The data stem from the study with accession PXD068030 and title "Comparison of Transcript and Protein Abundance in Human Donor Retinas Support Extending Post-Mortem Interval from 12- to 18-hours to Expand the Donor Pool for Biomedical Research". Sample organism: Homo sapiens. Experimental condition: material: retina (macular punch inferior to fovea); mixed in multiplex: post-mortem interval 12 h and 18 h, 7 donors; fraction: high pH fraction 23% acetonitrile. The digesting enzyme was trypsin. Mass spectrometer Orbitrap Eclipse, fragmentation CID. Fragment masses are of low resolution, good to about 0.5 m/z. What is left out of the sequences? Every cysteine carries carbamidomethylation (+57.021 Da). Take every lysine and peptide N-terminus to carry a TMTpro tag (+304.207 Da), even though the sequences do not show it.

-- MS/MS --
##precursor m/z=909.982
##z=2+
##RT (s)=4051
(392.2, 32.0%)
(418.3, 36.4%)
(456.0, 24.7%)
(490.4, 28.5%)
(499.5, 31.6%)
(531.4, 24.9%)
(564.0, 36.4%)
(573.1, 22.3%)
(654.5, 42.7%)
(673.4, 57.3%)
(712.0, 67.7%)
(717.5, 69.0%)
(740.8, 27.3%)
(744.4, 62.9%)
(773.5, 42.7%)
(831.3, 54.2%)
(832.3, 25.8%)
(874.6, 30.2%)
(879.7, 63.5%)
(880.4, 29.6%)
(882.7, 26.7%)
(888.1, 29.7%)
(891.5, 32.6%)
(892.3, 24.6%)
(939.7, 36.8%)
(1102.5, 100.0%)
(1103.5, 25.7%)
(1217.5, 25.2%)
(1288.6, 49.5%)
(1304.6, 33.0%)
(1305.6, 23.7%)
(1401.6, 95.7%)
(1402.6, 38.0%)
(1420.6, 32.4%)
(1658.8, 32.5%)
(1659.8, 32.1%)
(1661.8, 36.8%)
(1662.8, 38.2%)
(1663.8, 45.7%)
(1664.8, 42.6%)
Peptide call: ILADTYAQTEFSR
Confidence in the match: favoured
Alternatives: nothing close
Precursor neutral mass: 1817.949 Da
Peaks accounted for: y3-NH3+ at 392.2, b1+ at 418.3, b2+ at 531.4, b4+ at 717.5, y9+ at 1102.5, y9+ isotope at 1103.5, y10+ at 1217.5, y11+ at 1288.6, y12+ at 1401.6, y12+ isotope at 1402.6